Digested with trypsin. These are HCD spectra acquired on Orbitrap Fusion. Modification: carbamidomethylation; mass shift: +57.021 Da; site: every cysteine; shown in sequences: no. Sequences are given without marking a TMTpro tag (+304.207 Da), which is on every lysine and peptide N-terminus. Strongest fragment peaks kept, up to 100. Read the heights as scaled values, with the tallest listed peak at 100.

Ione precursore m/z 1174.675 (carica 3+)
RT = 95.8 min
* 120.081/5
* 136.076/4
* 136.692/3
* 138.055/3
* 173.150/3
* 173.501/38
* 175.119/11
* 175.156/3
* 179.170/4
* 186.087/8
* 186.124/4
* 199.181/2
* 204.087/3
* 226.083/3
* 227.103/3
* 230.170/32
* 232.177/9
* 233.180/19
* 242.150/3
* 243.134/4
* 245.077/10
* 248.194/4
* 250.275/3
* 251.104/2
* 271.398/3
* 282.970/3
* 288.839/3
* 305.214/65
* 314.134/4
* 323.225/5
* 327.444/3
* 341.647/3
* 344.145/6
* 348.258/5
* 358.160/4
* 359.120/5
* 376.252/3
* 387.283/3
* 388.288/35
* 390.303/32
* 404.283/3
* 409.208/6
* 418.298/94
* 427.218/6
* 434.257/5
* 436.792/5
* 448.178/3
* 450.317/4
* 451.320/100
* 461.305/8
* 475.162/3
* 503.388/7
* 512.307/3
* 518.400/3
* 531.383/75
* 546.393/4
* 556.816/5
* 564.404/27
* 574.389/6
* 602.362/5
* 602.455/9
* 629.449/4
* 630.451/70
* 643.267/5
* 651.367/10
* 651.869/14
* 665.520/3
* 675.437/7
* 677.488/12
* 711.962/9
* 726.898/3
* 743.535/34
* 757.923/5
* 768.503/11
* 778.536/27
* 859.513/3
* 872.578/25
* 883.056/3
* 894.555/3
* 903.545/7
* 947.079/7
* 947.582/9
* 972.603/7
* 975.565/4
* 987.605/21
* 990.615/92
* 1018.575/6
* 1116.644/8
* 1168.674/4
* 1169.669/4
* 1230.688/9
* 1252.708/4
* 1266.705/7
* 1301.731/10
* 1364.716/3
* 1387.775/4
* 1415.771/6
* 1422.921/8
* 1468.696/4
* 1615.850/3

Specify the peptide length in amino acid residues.
Peptide length = 23 residues.

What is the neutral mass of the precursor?
3521.003 Da, where the mass equals 3 times (m/z − 1.00728).

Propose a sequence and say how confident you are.
LLVLEDENANVDEVELKPDTLIK
Reliability: almost certain, 99%

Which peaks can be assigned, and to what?
  451.320 y1
  564.404 y2
  677.488 y3
  778.536 y4
  990.615 y6
  1422.921 y7
  711.962 y7++
  768.503 y8++
  947.079 y11++
  418.298 b1
  531.383 b2
  630.451 b3
  743.535 b4
  872.578 b5
  987.605 b6
  1116.644 b7
  1230.688 b8
  1301.731 b9
  1415.771 b10
  1266.705 b17++
  546.393 y2-H2O
  972.603 y6-H2O
  390.303 a1
  503.388 a2
  602.455 a3
  1387.775 a10
  1168.674 prec-H2O+++
  186.087 int NA
  243.134 int LE
  245.077 int ED
  314.134 int PDT
  344.145 int VDE
  358.160 int LED
  359.120 int DEN
  427.218 int PDTL
  675.437 int ELK
  305.214 intact tag
  947.582 y11++ isotope

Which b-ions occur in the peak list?
b1, b2, b3, b4, b5, b6, b7, b8, b9, b10 and b17.

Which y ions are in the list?
y1, y2, y3, y4, y6, y7, y8 and y11.

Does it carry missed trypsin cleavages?
The peptide contains none.